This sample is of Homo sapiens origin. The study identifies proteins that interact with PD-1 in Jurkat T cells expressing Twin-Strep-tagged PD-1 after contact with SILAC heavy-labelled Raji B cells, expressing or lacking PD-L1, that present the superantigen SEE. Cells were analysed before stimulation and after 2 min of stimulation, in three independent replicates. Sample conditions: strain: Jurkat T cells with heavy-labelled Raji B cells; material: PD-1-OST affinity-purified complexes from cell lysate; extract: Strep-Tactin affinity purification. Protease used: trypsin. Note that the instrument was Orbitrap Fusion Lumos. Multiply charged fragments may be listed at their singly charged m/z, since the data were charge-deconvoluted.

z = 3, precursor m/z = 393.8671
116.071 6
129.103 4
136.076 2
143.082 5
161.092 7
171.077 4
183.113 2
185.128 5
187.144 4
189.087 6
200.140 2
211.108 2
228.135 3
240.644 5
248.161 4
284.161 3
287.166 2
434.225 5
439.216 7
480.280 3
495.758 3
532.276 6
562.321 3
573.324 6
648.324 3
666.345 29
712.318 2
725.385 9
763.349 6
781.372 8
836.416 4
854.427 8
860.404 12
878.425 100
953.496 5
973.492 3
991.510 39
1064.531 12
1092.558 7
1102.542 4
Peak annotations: {"161.092": "a2", "171.077": "b2-H2O", "185.128": "y1", "189.087": "b2", "240.644": "y3²⁺", "284.161": "b3-H2O", "480.280": "y3", "666.345": "y5", "781.372": "y6", "878.425": "y7", "973.492": "y8-H2O", "991.510": "y8", "1092.558": "y9"}
Call: STLPDADR(+10.01)ER(+10.01)
Certainty: almost certain, 99%
Close rivals: n/a
Mods: a heavy SILAC label on R8 and a heavy SILAC label on R10; Formula: C34[13C]12H78N8[15N]8O19; Monoisotopic mass: 1178.5795 Da; Mass error: +0.0 ppm; Share of listed intensity explained: 62%; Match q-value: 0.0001; Protein's organism: Homo sapiens; Observed mass: 1178.579 Da; Order taken from the database: A6-D7, R8-E9